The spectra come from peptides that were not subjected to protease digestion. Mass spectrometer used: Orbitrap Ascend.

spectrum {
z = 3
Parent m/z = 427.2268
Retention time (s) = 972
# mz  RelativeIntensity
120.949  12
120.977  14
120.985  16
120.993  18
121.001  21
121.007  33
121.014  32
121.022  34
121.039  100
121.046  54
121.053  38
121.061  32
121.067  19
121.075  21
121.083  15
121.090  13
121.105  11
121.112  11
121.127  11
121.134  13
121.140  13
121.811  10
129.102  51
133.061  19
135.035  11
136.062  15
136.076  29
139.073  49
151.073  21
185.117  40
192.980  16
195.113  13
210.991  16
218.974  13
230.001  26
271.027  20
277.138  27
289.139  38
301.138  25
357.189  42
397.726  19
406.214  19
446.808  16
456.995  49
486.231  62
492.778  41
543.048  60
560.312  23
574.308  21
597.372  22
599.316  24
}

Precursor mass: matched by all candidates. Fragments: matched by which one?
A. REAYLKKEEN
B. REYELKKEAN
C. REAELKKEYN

Option C: REAELKKEYN. b and y ions matched to peaks: 3 for A, 2 for B and 8 for C.

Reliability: firm
Labelled peaks:
y1 133.061
imm(Y) 136.076
y4++ 277.138
b3 357.189
y6++ 397.726
b4 486.231
b8++ 492.778
b9++ 574.308
b5 599.316